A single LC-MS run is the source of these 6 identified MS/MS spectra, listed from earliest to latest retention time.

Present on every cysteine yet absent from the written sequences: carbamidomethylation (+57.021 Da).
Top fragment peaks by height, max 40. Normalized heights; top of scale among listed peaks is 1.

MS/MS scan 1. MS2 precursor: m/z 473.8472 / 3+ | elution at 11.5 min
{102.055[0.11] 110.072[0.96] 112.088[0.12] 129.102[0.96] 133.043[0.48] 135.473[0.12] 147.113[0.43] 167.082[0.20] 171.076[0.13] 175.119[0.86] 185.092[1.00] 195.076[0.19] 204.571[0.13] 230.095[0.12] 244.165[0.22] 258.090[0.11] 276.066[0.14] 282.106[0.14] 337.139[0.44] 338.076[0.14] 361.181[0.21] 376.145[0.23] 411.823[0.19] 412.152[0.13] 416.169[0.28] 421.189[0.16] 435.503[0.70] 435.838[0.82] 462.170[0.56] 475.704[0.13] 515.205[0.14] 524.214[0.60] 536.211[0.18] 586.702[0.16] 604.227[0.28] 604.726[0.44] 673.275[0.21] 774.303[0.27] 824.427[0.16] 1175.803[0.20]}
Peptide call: N[Deamidated]PCTDGTHDCNK
Certainty: 0.99
Explained peaks:
{102.055[0.11] [unassigned] 110.072[0.96] [immonium H] 112.088[0.12] [unassigned] 129.102[0.96] [y1-18] 133.043[0.48] [immonium C(cam)] 135.473[0.12] [unassigned] 147.113[0.43] [y1] 167.082[0.20] [unassigned] 171.076[0.13] [unassigned] 175.119[0.86] [unassigned] 185.092[1.00] [a2] 195.076[0.19] [b2-18] 204.571[0.13] [unassigned] 230.095[0.12] [unassigned] 244.165[0.22] [unassigned] 258.090[0.11] [unassigned] 276.066[0.14] [unassigned] 282.106[0.14] [unassigned] 337.139[0.44] [y5^2] 338.076[0.14] [unassigned] 361.181[0.21] [unassigned] 376.145[0.23] [unassigned] 411.823[0.19] [unassigned] 412.152[0.13] [unassigned] 416.169[0.28] [y7^2] 421.189[0.16] [y3] 435.503[0.70] [y11^3] 435.838[0.82] [y11^3 isotope] 462.170[0.56] [unassigned] 475.704[0.13] [unassigned] 515.205[0.14] [y9-18^2] 524.214[0.60] [y9^2] 536.211[0.18] [y4] 586.702[0.16] [unassigned] 604.227[0.28] [y10^2] 604.726[0.44] [unassigned] 673.275[0.21] [y5] 774.303[0.27] [unassigned] 824.427[0.16] [unassigned] 1175.803[0.20] [unassigned]}

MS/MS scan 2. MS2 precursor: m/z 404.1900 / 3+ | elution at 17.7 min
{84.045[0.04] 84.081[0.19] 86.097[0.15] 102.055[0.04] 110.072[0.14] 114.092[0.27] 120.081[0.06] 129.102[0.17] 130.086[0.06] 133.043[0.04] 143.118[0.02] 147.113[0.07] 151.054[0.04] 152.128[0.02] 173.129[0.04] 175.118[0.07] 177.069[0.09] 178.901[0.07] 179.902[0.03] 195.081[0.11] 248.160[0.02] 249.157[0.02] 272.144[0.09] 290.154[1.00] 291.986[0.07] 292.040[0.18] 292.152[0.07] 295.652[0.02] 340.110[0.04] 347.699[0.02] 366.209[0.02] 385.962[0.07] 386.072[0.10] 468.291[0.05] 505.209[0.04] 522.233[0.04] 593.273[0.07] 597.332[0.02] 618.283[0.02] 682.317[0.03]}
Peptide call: CKDTLANCTK
Certainty: 0.90
Explained peaks:
{84.045[0.04] [unassigned] 84.081[0.19] [immonium K-17] 86.097[0.15] [immonium L/I] 102.055[0.04] [unassigned] 110.072[0.14] [unassigned] 114.092[0.27] [unassigned] 120.081[0.06] [unassigned] 129.102[0.17] [y1-18] 130.086[0.06] [y1-17] 133.043[0.04] [a1] 143.118[0.02] [unassigned] 147.113[0.07] [y1] 151.054[0.04] [unassigned] 152.128[0.02] [unassigned] 173.129[0.04] [unassigned] 175.118[0.07] [unassigned] 177.069[0.09] [unassigned] 178.901[0.07] [unassigned] 179.902[0.03] [unassigned] 195.081[0.11] [unassigned] 248.160[0.02] [y2] 249.157[0.02] [unassigned] 272.144[0.09] [unassigned] 290.154[1.00] [unassigned] 291.986[0.07] [unassigned] 292.040[0.18] [unassigned] 292.152[0.07] [unassigned] 295.652[0.02] [unassigned] 340.110[0.04] [unassigned] 347.699[0.02] [unassigned] 366.209[0.02] [unassigned] 385.962[0.07] [unassigned] 386.072[0.10] [unassigned] 468.291[0.05] [unassigned] 505.209[0.04] [b4] 522.233[0.04] [y4] 593.273[0.07] [y5] 597.332[0.02] [unassigned] 618.283[0.02] [b5] 682.317[0.03] [unassigned]}

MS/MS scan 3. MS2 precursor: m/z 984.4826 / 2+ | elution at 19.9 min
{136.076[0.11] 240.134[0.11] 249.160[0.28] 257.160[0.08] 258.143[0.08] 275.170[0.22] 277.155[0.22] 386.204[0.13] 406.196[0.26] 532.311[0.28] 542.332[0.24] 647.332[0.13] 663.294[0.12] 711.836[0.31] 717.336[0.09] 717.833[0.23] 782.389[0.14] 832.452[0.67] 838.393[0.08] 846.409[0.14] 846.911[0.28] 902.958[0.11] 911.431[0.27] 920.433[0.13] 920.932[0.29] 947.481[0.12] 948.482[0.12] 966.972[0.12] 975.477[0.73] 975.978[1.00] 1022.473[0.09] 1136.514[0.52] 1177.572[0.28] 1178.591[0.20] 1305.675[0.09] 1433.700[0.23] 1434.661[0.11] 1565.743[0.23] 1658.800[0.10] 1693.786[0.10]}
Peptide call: YLEEQKTEN[Deamidated]GKDKEQK
Certainty: 0.99
Explained peaks:
{136.076[0.11] [immonium Y] 240.134[0.11] [unassigned] 249.160[0.28] [a2] 257.160[0.08] [y2-18] 258.143[0.08] [y2-17] 275.170[0.22] [y2] 277.155[0.22] [b2] 386.204[0.13] [y3-18] 406.196[0.26] [b3] 532.311[0.28] [y4] 542.332[0.24] [unassigned] 647.332[0.13] [y5] 663.294[0.12] [b5] 711.836[0.31] [unassigned] 717.336[0.09] [unassigned] 717.833[0.23] [unassigned] 782.389[0.14] [unassigned] 832.452[0.67] [y7] 838.393[0.08] [b14-18^2] 846.409[0.14] [y14^2] 846.911[0.28] [unassigned] 902.958[0.11] [y15^2] 911.431[0.27] [b15^2] 920.433[0.13] [unassigned] 920.932[0.29] [unassigned] 947.481[0.12] [y8] 948.482[0.12] [y8 isotope] 966.972[0.12] [unassigned] 975.477[0.73] [precursor-18^2] 975.978[1.00] [precursor-17^2] 1022.473[0.09] [unassigned] 1136.514[0.52] [b9] 1177.572[0.28] [y10] 1178.591[0.20] [unassigned] 1305.675[0.09] [y11] 1433.700[0.23] [y12] 1434.661[0.11] [unassigned] 1565.743[0.23] [unassigned] 1658.800[0.10] [unassigned] 1693.786[0.10] [b14]}

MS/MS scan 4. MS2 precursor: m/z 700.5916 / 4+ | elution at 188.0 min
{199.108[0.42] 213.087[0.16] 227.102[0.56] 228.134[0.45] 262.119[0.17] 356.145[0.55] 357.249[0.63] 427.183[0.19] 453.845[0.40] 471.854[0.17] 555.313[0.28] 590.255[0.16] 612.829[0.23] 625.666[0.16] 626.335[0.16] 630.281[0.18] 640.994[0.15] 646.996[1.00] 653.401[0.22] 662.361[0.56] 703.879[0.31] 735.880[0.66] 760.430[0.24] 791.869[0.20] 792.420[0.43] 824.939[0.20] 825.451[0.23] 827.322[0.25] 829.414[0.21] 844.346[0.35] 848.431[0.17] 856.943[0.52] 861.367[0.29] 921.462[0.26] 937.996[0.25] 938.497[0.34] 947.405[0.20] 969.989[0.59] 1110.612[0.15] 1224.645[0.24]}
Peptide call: LNFNGEGEPEELM[Oxidation]VDNWRPAQPLK
Certainty: 0.90
Explained peaks:
{199.108[0.42] [int(EP-28)] 213.087[0.16] [unassigned] 227.102[0.56] [int(EP)] 228.134[0.45] [b2] 262.119[0.17] [int(NF)] 356.145[0.55] [int(EPE)] 357.249[0.63] [y3] 427.183[0.19] [unassigned] 453.845[0.40] [unassigned] 471.854[0.17] [unassigned] 555.313[0.28] [y9^2] 590.255[0.16] [unassigned] 612.829[0.23] [y10^2] 625.666[0.16] [unassigned] 626.335[0.16] [unassigned] 630.281[0.18] [unassigned] 640.994[0.15] [unassigned] 646.996[1.00] [y16^3] 653.401[0.22] [y6] 662.361[0.56] [y11^2] 703.879[0.31] [y12-64^2] 735.880[0.66] [y12^2] 760.430[0.24] [unassigned] 791.869[0.20] [unassigned] 792.420[0.43] [y13^2] 824.939[0.20] [y14-64^2] 825.451[0.23] [unassigned] 827.322[0.25] [unassigned] 829.414[0.21] [unassigned] 844.346[0.35] [b8-17] 848.431[0.17] [y14-17^2] 856.943[0.52] [y14^2] 861.367[0.29] [b8] 921.462[0.26] [y15^2] 937.996[0.25] [y16-64^2] 938.497[0.34] [y16-64^2 isotope] 947.405[0.20] [unassigned] 969.989[0.59] [y16^2] 1110.612[0.15] [unassigned] 1224.645[0.24] [y10]}

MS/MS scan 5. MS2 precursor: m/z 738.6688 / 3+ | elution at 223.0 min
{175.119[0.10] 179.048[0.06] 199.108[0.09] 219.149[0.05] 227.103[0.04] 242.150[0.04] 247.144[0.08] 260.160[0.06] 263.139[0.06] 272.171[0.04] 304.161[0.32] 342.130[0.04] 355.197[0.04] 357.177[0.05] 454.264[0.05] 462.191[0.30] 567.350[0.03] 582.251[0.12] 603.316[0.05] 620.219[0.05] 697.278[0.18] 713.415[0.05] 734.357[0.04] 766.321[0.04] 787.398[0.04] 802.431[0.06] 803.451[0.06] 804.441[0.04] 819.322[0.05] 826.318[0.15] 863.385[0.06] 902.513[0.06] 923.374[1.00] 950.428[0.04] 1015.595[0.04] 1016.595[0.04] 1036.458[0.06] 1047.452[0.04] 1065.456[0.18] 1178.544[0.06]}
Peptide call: FVLQDMESDIIPEDYDER
Certainty: 0.99
Explained peaks:
{175.119[0.10] [y1] 179.048[0.06] [unassigned] 199.108[0.09] [int(PE-28)] 219.149[0.05] [a2] 227.103[0.04] [int(PE)] 242.150[0.04] [int(LQ)] 247.144[0.08] [b2] 260.160[0.06] [unassigned] 263.139[0.06] [unassigned] 272.171[0.04] [unassigned] 304.161[0.32] [y2] 342.130[0.04] [int(PED)] 355.197[0.04] [unassigned] 357.177[0.05] [int(LQD)] 454.264[0.05] [unassigned] 462.191[0.30] [y7^2] 567.350[0.03] [unassigned] 582.251[0.12] [y4] 603.316[0.05] [b5] 620.219[0.05] [int(PEDYD)] 697.278[0.18] [y5] 713.415[0.05] [unassigned] 734.357[0.04] [b6] 766.321[0.04] [unassigned] 787.398[0.04] [unassigned] 802.431[0.06] [unassigned] 803.451[0.06] [unassigned] 804.441[0.04] [unassigned] 819.322[0.05] [unassigned] 826.318[0.15] [y6] 863.385[0.06] [unassigned] 902.513[0.06] [unassigned] 923.374[1.00] [y7] 950.428[0.04] [b8] 1015.595[0.04] [unassigned] 1016.595[0.04] [unassigned] 1036.458[0.06] [y8] 1047.452[0.04] [b9-18] 1065.456[0.18] [b9] 1178.544[0.06] [b10]}

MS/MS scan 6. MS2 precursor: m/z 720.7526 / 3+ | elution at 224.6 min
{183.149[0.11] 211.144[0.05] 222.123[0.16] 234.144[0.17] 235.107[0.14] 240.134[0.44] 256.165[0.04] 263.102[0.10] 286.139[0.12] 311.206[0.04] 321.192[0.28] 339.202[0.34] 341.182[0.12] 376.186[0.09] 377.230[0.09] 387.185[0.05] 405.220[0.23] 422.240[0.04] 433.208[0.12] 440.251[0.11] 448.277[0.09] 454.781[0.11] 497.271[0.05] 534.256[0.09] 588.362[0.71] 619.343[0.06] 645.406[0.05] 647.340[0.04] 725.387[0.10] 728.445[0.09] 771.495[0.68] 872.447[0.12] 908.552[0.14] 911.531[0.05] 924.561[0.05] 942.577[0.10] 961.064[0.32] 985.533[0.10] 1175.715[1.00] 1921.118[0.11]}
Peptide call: [Gln->pyro-Glu]-QKVTGLDFIPGLHPILTLSK
Certainty: 0.99
Explained peaks:
{183.149[0.11] [int(IP-28)] 211.144[0.05] [int(IP)] 222.123[0.16] [b2-18] 234.144[0.17] [y2] 235.107[0.14] [int(DF-28)] 240.134[0.44] [b2] 256.165[0.04] [unassigned] 263.102[0.10] [int(DF)] 286.139[0.12] [int(GLD)] 311.206[0.04] [a3] 321.192[0.28] [b3-18] 339.202[0.34] [b3] 341.182[0.12] [unassigned] 376.186[0.09] [int(LDF)] 377.230[0.09] [unassigned] 387.185[0.05] [int(TGLD)] 405.220[0.23] [unassigned] 422.240[0.04] [b4-18] 433.208[0.12] [int(GLDF)] 440.251[0.11] [b4] 448.277[0.09] [y4] 454.781[0.11] [y8^2] 497.271[0.05] [b5] 534.256[0.09] [unassigned] 588.362[0.71] [y11^2] 619.343[0.06] [unassigned] 645.406[0.05] [unassigned] 647.340[0.04] [unassigned] 725.387[0.10] [b7] 728.445[0.09] [unassigned] 771.495[0.68] [y7] 872.447[0.12] [b8] 908.552[0.14] [y8] 911.531[0.05] [y17^2] 924.561[0.05] [unassigned] 942.577[0.10] [unassigned] 961.064[0.32] [y18^2] 985.533[0.10] [b9] 1175.715[1.00] [y11] 1921.118[0.11] [y18]}

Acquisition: The sample comes from Homo sapiens. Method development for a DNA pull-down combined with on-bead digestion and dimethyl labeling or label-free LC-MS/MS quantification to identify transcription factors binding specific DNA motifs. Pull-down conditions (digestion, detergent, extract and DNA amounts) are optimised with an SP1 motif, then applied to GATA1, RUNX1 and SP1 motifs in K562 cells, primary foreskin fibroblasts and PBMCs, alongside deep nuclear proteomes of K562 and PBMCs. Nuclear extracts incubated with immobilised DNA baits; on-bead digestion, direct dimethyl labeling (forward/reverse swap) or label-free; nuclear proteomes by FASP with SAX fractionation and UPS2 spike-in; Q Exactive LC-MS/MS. Digestion of the proteins employed trypsin. Frag. method: HCD.